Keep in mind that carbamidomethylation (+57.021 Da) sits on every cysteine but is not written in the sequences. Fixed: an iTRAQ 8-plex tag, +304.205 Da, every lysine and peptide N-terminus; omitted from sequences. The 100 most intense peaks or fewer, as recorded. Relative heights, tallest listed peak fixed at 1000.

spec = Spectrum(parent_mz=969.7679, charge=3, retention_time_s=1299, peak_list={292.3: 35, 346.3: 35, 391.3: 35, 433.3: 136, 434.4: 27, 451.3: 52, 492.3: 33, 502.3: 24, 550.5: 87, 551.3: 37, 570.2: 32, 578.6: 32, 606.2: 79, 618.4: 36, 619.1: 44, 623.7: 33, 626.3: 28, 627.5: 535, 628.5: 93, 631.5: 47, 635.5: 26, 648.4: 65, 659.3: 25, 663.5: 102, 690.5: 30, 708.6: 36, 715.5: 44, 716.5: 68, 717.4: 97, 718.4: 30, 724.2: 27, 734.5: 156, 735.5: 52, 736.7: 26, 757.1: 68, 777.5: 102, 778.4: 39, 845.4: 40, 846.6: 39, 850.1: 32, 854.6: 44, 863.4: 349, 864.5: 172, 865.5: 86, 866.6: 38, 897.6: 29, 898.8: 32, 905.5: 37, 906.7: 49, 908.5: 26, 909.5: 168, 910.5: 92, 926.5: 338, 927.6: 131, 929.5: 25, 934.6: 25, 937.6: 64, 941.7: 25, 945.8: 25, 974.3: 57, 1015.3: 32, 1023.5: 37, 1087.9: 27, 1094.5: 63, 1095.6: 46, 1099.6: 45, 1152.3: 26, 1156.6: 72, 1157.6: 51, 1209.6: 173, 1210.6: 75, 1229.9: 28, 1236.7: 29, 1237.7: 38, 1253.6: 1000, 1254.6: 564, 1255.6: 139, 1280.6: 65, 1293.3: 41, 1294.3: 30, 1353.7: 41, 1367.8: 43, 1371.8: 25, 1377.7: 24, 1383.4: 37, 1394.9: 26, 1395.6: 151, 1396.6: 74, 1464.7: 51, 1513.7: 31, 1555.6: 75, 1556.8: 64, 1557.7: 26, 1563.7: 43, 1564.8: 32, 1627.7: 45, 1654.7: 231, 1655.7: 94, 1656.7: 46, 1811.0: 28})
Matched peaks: 391.3: y3 +SER, 492.3: y4 +T, 606.2: y5 +N, 734.5: y6 +Q, 863.4: y7 +E, 1099.6: y9 +HV, 550.5: y9^2, 1156.6: y10 +G, 1253.6: y11 +P, 627.5: y11^2, 757.1: y13^2 +CV, 1627.7: y14 +D, 850.1: y15^2 +A, 433.3: b1 +Q, 663.5: b3 +TE, 777.5: b4 +N, 1094.5: b7 +STE, 1209.6: b8 +D, 1280.6: b9 +A, 1395.6: b10 +D, 1555.6: b11 +C, 1654.7: b12 +V, 717.4: y6-17, 845.4: y7-18, 1377.7: b10-18, 635.5: a3, 434.4: b1 M+1, 718.4: y6-17 M+1, 735.5: y6 M+1, 1095.6: b7 M+1, 1157.6: y10 M+1, 1210.6: b8 M+1, 1254.6: y11 M+1, 1396.6: b10 M+1, 1556.8: b11 M+1, 1655.7: b12 M+1
Peptide call: QTENSTEDADCVPGHVEQNTSER
How sure: almost certain, 99%
Modifications: only the fixed ones | Molecular formula: C108[13C]7H183N36[15N]O49S | Precursor error: -2.5 ppm | Order taken from the database: T2-E3, S5-E7, H15-V16, S21-R23

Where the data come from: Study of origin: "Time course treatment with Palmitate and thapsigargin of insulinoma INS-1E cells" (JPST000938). Source species: Rattus rattus. Sample conditions: material: INS-1E insulinoma cells; strain: INS-1E. The peptides result from digestion with trypsin. Instrument and fragmentation method: LTQ Orbitrap Velos, CID. Expect fragment mass errors of up to 0.5 m/z.